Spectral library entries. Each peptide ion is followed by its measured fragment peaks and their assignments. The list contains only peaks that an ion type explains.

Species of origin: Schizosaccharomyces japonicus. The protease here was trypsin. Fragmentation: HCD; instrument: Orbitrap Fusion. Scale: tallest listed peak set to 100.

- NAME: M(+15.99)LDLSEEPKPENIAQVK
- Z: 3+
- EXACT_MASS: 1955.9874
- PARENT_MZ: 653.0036
129.102/6 "y1-18"
147.112/4 "y1"
201.123/2 "int. LS"
226.155/15 "int. PK"
233.131/36 "a2"
246.181/4 "y2"
261.126/16 "b2"
312.155/4 "b3-64"
346.126/3 "int. SEE"
374.240/3 "y3"
376.153/18 "b3"
425.241/3 "b4-64"
445.277/5 "y4"
449.754/11 "y8^2+"
461.243/2 "a4"
489.238/6 "b4"
562.327/28 "y10^2+"
576.265/2 "b5"
617.845/11 "y11-18^2+"
626.843/3 "y11^2+"
631.670/48 "parent-64^3+"
632.005/75 "parent-64^3+ isotope"
641.316/3 "b6-64"
647.328/11 "parent-17^3+"
672.401/5 "y6"
682.363/5 "y12-18^2+"
691.369/13 "y12^2+"
700.328/3 "b12^2+"
705.314/2 "b6"
725.881/3 "y13-18^2+"
734.886/53 "y13^2+"
770.357/11 "b7-64"
782.917/3 "y14-17^2+"
791.428/36 "y14^2+"
834.359/5 "b7"
839.933/3 "y15-18^2+"
840.434/6 "y15-17^2+"
848.941/100 "y15^2+"
898.498/55 "y8"
905.482/16 "y16^2+"
905.985/22 "y16^2+ isotope"
1123.646/18 "y10"
Reliability: 0.99

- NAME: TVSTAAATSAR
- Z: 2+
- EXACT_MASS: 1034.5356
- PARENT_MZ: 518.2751
173.128/34 "a2"
201.123/13 "b2"
434.236/3 "y4"
505.273/13 "y5"
576.310/24 "y6"
647.347/18 "y7"
748.393/12 "y8"
835.426/100 "y9"
Reliability: 0.99

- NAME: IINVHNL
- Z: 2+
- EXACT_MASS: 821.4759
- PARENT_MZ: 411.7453
110.071/18 "H immonium"
199.180/87 "a2"
227.175/12 "b2"
228.134/5 "y2-18"
229.118/3 "y2-17"
237.135/8 "int. VH"
246.145/9 "y2"
252.109/23 "int. HN"
341.216/5 "b3"
351.178/52 "int. NVH"
365.194/5 "y3-18"
366.177/11 "y3-17"
383.203/100 "y3"
464.262/19 "y4-18"
465.220/24 "int. NVHN"
482.272/16 "y4"
579.291/46 "y5-17"
596.315/86 "y5"
691.385/4 "b6"
692.372/15 "y6-17"
709.397/51 "y6"
Reliability: 0.99

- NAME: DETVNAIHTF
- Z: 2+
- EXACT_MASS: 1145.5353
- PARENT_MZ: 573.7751
110.071/8 "H immonium"
173.128/19 "int. TV-28"
185.128/6 "int. AI"
201.124/8 "int. TV"
217.082/54 "a2"
239.114/9 "int. HT"
245.077/57 "b2"
251.150/8 "int. IH"
267.132/5 "y2"
315.167/5 "int. TVN"
322.190/6 "int. AIH"
328.114/47 "b3-18"
346.125/29 "b3"
386.185/33 "y3-18"
404.193/64 "y3"
427.183/16 "b4-18"
436.231/19 "int. NAIH"
499.271/12 "y4-18"
517.278/16 "y4"
564.768/6 "parent-18^2+"
570.305/7 "y5-18"
588.318/23 "y5"
612.269/5 "b6-18"
684.346/22 "y6-18"
685.338/16 "y6-17"
702.357/100 "y6"
783.417/9 "y7-18"
801.426/37 "y7"
884.463/17 "y8-18"
902.472/45 "y8"
Reliability: 0.99

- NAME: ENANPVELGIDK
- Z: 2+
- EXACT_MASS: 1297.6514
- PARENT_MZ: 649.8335
226.082/12 "b2-18"
244.094/6 "b2"
297.118/6 "b3-18"
315.130/7 "b3"
411.163/4 "b4-18"
432.245/11 "y4"
435.750/12 "y8^2+"
545.327/14 "y5"
674.372/12 "y6"
773.440/6 "y7"
870.491/100 "y8"
984.532/16 "y9"
1055.568/16 "y10"
Reliability: 0.99

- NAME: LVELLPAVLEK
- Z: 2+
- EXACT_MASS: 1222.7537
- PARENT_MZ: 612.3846
147.111/3 "y1"
169.097/4 "int. PA"
185.164/56 "a2"
201.124/2 "int. VE-28"
213.158/28 "b2"
215.137/6 "int. EL-28"
229.117/4 "int. VE"
243.134/6 "int. EL"
268.165/8 "int. PAV"
328.703/9 "y6^2+"
342.202/29 "b3"
356.216/7 "int. ELL"
381.251/7 "int. LPAV"
389.239/11 "y3"
427.292/7 "a4"
455.285/17 "b4"
488.310/6 "y4"
510.293/10 "int. PAVLE"
638.382/3 "y6-18"
656.397/100 "y6"
769.482/36 "y7"
882.565/27 "y8"
993.589/5 "y9-18"
1011.609/79 "y9"
Reliability: 0.99